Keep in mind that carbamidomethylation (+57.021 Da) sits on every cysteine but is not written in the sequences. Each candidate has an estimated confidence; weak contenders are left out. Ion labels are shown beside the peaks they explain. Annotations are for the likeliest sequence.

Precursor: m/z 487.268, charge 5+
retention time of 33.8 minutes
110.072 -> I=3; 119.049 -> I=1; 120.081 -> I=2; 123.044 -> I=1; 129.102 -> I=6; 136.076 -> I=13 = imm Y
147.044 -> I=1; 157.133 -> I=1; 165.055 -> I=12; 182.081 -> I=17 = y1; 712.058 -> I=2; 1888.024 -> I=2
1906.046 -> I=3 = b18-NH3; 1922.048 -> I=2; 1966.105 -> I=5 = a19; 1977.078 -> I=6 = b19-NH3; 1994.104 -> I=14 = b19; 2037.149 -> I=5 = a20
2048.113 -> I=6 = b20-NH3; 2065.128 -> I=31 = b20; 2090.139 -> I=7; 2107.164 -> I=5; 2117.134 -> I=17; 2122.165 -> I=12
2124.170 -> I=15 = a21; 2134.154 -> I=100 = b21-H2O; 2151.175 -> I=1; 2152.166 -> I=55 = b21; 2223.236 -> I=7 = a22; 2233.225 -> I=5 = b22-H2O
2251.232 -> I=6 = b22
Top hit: RSLGSVRTPSQRVRPASSAASVY, probability 0.60; another sequence or form, probability 0.40

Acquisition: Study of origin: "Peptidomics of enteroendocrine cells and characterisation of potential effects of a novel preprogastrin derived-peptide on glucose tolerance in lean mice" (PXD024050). The sample analysed here came from Mus musculus. The samples were not digested with a protease. Instrument of acquisition: Q Exactive.